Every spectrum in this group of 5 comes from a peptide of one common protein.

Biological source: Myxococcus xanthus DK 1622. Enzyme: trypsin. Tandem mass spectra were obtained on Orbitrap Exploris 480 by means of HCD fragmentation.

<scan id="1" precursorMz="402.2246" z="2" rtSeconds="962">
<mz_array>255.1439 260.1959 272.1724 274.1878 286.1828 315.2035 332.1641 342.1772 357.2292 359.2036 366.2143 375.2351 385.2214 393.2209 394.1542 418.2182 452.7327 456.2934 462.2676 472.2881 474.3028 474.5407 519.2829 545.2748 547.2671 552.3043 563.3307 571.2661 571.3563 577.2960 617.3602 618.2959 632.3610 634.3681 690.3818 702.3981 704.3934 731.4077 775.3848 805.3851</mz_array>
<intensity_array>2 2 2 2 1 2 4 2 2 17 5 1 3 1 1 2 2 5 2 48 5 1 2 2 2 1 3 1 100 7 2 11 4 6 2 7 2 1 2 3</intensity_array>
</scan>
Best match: TMVISRP - near certain, 99%
Identified fragments:
ion	m/z
y5	571.36
y4	472.29
y3	359.20
y6	702.40
int(VISR)	456.29
b3	332.16
y2	272.17
y3-NH3	342.18
y2-NH3	255.14
y5^2	286.18
prec-H2O^2	393.22

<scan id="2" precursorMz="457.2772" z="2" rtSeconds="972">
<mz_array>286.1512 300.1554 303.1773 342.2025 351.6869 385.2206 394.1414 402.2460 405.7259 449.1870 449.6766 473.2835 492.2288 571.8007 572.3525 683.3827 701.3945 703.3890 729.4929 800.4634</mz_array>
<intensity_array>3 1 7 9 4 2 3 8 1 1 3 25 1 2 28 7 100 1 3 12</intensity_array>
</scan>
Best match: LVEVAVQR - near certain, 99%
Identified fragments:
ion	m/z
y6	701.39
y5	572.35
y4	473.28
y7	800.46
b3	342.20
y3	402.25
y6-H2O	683.38
y2	303.18
y2-NH3	286.15
y3-NH3	385.22
int(EVA)	300.16

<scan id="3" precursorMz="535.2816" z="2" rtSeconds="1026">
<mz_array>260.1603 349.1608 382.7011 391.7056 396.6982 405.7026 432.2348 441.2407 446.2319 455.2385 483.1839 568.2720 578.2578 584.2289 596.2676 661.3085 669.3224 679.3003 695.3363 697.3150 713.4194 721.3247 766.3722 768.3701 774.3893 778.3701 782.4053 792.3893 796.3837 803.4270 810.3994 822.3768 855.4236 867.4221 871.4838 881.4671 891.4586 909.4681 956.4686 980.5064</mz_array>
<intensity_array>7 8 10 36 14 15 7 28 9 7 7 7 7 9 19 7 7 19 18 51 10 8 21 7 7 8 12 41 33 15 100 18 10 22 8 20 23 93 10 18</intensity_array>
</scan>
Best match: LTEDHTLVAA - near certain, 99%
Identified fragments:
ion	m/z
b7	810.40
b8	909.47
b6	697.32
b7-H2O	792.39
b8-H2O	891.46
a8	881.47
b6-H2O	679.30
b5	596.27
b9	980.51
b7^2	405.70
b7-H2O^2	396.70
a7	782.41
y9	956.47
y8	855.42
b8-H2O^2	446.23
b6^2	349.16
b8^2	455.24
int(TEDH)	483.18
y3	260.16
b5-H2O	578.26
a6	669.32
a5	568.27

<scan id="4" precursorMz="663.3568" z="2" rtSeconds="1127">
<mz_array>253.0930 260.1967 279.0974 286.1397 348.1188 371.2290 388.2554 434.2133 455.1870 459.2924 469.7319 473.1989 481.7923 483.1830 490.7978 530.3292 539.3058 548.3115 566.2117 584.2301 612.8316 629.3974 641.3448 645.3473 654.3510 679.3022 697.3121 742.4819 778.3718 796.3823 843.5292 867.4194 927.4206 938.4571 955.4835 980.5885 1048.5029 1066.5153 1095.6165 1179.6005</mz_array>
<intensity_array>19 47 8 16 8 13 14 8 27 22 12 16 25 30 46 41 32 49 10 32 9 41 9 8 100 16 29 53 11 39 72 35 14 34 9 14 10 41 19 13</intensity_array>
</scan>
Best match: TEDHTLVAAQLK - near certain, 99%
Identified fragments:
ion	m/z
prec-H2O^2	654.35
y8	843.53
y7	742.48
y10^2	548.31
y2	260.20
y9^2	490.80
b10	1066.52
y5	530.33
y6	629.40
b7	796.38
b8	867.42
b9	938.46
b5	584.23
y10-H2O^2	539.31
b4	483.18
b6	697.31
a4	455.19
y9-H2O^2	481.79
y4	459.29
y10	1095.62
int(DH)	253.09
b6-H2O	679.30
y9	980.59
y3	388.26
y3-NH3	371.23
b11	1179.60
b9^2	469.73
b7-H2O	778.37
b10-H2O	1048.50
y11^2	612.83
b8^2	434.21

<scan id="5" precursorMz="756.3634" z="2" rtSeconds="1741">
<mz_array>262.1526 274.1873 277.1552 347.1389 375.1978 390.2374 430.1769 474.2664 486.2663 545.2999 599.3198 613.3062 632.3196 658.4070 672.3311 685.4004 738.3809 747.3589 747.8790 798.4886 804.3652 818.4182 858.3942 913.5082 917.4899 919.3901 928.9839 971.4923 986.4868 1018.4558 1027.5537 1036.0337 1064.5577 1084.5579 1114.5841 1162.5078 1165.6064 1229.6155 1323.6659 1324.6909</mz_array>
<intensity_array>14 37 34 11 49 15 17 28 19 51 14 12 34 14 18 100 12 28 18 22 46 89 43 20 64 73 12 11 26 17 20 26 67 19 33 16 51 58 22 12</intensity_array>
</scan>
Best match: GMGTTFVC(cam)LAVGGNK - very likely, 90%
Identified fragments:
ion	m/z
y8	818.42
y10	1064.56
y9	917.49
y6	545.30
y11	1165.61
y4	375.20
y5	474.27
prec-H2O^2	747.36
y13	1323.67
b5-H2O	430.18
b4	347.14

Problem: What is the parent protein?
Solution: Protein phosphatase/cyclic nucleotide-binding domain protein (MXAN_4398, Q1D452).

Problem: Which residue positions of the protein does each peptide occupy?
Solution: LVEVAVQR (85-92), GMGTTFVCLAVGGNK (109-123), LTEDHTLVAA (145-154), TEDHTLVAAQLK (146-157), TMVISRP (364-370).

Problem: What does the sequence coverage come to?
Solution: They cover 43 of 424 residues (10%).